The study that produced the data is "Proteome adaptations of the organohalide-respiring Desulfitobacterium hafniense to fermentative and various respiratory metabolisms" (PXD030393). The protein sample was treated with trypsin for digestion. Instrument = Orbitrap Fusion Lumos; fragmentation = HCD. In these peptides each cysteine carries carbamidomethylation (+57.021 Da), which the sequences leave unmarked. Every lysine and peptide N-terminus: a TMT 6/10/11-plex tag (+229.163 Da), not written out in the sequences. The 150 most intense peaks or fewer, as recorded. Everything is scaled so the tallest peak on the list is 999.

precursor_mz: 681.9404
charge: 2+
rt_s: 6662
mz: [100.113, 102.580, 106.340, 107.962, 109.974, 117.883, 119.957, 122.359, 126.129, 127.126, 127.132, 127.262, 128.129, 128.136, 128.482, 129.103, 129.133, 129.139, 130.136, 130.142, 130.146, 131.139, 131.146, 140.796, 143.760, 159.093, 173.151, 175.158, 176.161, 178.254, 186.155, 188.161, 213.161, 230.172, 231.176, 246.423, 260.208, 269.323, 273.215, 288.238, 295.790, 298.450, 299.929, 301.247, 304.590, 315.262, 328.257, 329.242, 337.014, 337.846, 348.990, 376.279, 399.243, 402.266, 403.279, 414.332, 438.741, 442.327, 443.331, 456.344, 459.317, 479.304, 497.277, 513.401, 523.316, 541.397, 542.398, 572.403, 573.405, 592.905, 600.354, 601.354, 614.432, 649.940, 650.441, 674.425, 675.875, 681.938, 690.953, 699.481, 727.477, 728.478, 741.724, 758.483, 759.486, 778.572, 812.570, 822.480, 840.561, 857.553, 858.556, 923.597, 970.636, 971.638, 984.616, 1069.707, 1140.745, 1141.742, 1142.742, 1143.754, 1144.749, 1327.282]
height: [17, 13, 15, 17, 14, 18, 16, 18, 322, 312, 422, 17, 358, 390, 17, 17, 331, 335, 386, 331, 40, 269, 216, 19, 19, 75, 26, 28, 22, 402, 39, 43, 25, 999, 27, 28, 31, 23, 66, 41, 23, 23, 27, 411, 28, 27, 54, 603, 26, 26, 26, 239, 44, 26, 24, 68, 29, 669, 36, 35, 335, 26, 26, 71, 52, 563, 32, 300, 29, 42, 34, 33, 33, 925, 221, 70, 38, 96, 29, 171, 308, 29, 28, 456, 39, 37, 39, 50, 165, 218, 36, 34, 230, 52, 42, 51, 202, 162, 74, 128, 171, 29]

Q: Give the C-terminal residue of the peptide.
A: Lysine, i.e. K.

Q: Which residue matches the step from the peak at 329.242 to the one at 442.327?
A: The gap comes to 113.085. The residue that fits is leucine or isoleucine (L/I), residue mass 113.084.

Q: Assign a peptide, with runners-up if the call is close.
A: VLVWLM(ox)K
ID confidence: confident

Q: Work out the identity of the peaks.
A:
- 230.17: cleaved tag
- 649.94: parent-CH4SO^2
- 442.33: b2
- 329.24: b1
- 541.40: b3
- 758.48: y4-CH4SO
- 127.13: tag reporter
- 301.25: a1
- 128.14: tag reporter
- 130.14: tag reporter
- 128.13: tag reporter
- 129.14: tag reporter
- 459.32: y2-CH4SO
- 130.14: tag reporter
- 129.13: tag reporter
- 126.13: tag reporter
- 127.13: tag reporter
- 727.48: b4
- 572.40: y3-CH4SO
- 131.14: tag reporter
- 376.28: y1
- 970.64: y6-CH4SO
- 650.44: parent-CH4SO^2 iso1
- 857.55: y5-CH4SO
- 131.15: tag reporter
- 699.48: a4
- 840.56: b5
- 681.94: parent^2
- 159.09: W immonium
- 513.40: a3
- 414.33: a2
- 971.64: y6-CH4SO iso1
- 523.32: y2
- 822.48: y4
- 399.24: LVW internal
- 130.15: tag reporter
- 759.49: y4-CH4SO iso1
- 812.57: a5
- 443.33: b2 iso1
- 858.56: y5-CH4SO iso1
- 923.60: b6-CH4SO
- 542.40: b3 iso1
- 728.48: b4 iso1
- 573.41: y3-CH4SO iso1
- 231.18: cleaved tag iso1

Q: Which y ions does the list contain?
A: y1, y2 and y4.

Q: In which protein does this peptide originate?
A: HAD superfamily (Subfamily IIIA) phosphatase, TIGR01668 (Dhaf_3538, B8FQ95), residues 157 to 163.

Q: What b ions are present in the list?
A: b1, b2, b3, b4 and b5.

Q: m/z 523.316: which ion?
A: Peak at m/z 523.316, assigned y2: the last 2 residues (MK), charge 1+.